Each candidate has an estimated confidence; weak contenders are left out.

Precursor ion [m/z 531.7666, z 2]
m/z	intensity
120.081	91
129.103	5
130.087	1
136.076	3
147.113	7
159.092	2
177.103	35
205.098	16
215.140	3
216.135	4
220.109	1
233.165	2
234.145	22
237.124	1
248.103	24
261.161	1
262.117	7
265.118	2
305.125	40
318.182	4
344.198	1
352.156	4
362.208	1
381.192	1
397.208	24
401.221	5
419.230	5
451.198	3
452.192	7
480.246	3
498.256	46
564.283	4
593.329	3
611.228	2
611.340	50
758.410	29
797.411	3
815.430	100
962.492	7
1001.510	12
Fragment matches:
- 147.113: y(1) +K
- 234.145: y(2) +S
- 397.208: y(3) +Y
- 498.256: y(4) +T
- 611.340: y(5) +I
- 758.410: y(6) +F
- 815.430: y(7) +G
- 962.492: y(8) +F
- 248.103: b(2) +(carb)-GF
- 305.125: b(3) +G
- 452.192: b(4) +F
- 129.103: y(1)-H2O
- 130.087: y(1)-NH3
- 216.135: y(2)-H2O
- 480.246: y(4)-H2O
- 593.329: y(5)-H2O
- 220.109: a(2)
- 177.103: FG-CO internal
- 205.098: FG internal
- 215.140: IT internal
- 233.165: FI-CO internal
- 237.124: TY-CO internal
- 261.161: FI internal
- 265.118: TY internal
- 318.182: GFI internal
- 344.198: FIT-H2O internal
- 362.208: FIT internal
- 419.230: GFIT internal
- 120.081: imm F
- 136.076: imm Y
ID: (carb)-GFGFITYSK - 90%
Mods: carbamylation on the N-terminus
Elemental formula: C51H71N11O14
Precursor mass error: +0.4 ppm
Share of listed intensity explained: 93%
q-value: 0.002
Order taken from the database: none

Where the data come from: The study's record names Spodoptera frugiperda and Trichoplusia ni. Proteogenomic resource study building genome assemblies and gene predictions for the insect cell lines Sf21 (Spodoptera frugiperda) and High Five (Trichoplusia ni). Deep proteomes of each cell line were acquired to validate predicted genes; there is no experimental treatment. Recorded for this sample: strain: High Five; material: cells; extract: tryptic peptides, high pH reversed-phase prefractionated; method: MaxQuant Andromeda peak list, HCD FTMS. The proteins were cleaved with trypsin. Charge deconvolution was applied to those fragments whose charge was readable.